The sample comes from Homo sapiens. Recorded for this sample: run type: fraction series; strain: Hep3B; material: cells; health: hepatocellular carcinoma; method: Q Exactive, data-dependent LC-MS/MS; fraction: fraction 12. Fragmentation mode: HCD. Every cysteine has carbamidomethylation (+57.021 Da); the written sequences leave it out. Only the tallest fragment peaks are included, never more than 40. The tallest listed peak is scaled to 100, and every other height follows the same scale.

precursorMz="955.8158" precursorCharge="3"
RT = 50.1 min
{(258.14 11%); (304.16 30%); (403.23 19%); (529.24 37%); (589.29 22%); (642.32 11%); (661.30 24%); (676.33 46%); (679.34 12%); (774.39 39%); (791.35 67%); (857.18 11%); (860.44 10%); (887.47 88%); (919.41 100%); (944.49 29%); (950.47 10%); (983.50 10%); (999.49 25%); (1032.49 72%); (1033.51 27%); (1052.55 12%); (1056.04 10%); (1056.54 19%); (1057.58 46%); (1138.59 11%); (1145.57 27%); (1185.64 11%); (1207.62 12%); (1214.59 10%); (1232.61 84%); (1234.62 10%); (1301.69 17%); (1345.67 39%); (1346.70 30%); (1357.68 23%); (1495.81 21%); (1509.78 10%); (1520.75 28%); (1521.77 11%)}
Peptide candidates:
1. RNDFQLIGIQDGYLSLLQDSGEVRE (confidence 99%)
Mods: none
Precursor error: -1.7 ppm
Share of listed intensity explained: 73%
Bonds covered: 17 of 24
Protein: Eukaryotic translation initiation factor 5A-1 (EIF5A, P63241)
Location: 86-110
Organism: Homo sapiens
Ion assignments:
ion	m/z
y(2)	304.16
y(3)	403.23
y(5)	589.29
b(11)-NH3^2	642.32
b(5)	661.30
y(6)	676.33
b(12)^2	679.34
b(6)	774.39
y(7)	791.35
b(7)	887.47
y(8)	919.41
b(8)	944.49
y(9)	1032.49
b(9)	1057.58
y(10)	1145.57
b(10)	1185.64
y(11)-H2O	1214.59
y(11)	1232.61
y(12)	1345.67
b(12)	1357.68
b(13)	1520.75